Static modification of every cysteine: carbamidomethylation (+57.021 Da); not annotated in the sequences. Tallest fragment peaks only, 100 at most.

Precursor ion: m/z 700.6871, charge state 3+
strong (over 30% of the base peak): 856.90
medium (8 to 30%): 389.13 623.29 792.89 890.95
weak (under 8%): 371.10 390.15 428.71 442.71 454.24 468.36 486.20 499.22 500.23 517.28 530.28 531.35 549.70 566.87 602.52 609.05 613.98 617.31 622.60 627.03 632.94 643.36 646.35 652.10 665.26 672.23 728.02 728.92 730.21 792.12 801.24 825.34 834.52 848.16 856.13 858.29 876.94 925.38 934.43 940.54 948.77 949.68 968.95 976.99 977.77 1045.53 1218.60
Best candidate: KAPSMGAKSLCIPLEQPSGE (90%)
Modified residues: only the fixed ones
Theoretical neutral mass: 2099.0391 Da
Precursor mass error: +0.2 ppm
Matched intensity: 61%
Bonds covered: 6 of 19
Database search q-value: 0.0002
Taxon: Schizosaccharomyces pombe
What each peak is:
ion	m/z
y4	389.13
y4 isotope	390.15
y5-H2O	499.22
y5-NH3	500.23
b12++	623.29
b7	643.36
y6	646.35
b14++	728.02
b15++	792.89
b16++	856.90
b18++	948.77

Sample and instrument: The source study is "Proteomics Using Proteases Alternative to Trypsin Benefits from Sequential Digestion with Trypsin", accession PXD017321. The sample under study is from Schizosaccharomyces pombe OY26. The study compares proteases alternative to trypsin (elastase, AspN, GluC, chymotrypsin, proteinase K), alone or in sequential digestion with trypsin, for protein identification and sequence coverage in fission yeast whole cell lysates. The runs deposited here are replicate digests of one lysate with AspN or GluC. Sample details: strain: oy26; material: whole cell lysate; extract: in-gel digest with GluC. Enzyme used for proteolysis: Glu-C. Tandem mass spectra were obtained on LTQ Orbitrap Elite by means of CID fragmentation. Fragment masses are of low resolution, good to about 0.5 m/z.